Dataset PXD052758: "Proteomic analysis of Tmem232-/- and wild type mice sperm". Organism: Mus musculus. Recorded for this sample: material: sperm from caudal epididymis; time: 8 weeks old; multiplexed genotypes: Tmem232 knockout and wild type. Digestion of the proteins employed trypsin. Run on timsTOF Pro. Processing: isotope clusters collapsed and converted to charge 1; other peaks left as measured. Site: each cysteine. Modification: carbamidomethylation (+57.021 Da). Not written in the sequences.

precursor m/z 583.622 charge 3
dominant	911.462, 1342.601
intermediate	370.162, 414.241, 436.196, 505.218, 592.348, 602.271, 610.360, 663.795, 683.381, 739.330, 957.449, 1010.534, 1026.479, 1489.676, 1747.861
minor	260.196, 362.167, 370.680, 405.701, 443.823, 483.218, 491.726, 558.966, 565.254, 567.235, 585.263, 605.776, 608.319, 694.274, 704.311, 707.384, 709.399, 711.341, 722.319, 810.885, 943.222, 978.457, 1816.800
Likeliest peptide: KGACANHVSTMANFLK, probability 99%
Mods: only the fixed ones
Formula: C74H121N23O22S2
Bonds covered: 8 of 15
From protein: Drebrin-like protein (Dbnl, Q62418)
Location: 94-109
Peak identities: 260.196 -> y2, 592.348 -> y5, 602.271 -> b6, 605.776 -> b12-H2O^2, 739.330 -> b7, 810.885 -> y15^2, 911.462 -> y8, 1010.534 -> y9, 1026.479 -> b10, 1342.601 -> b13, 1489.676 -> b14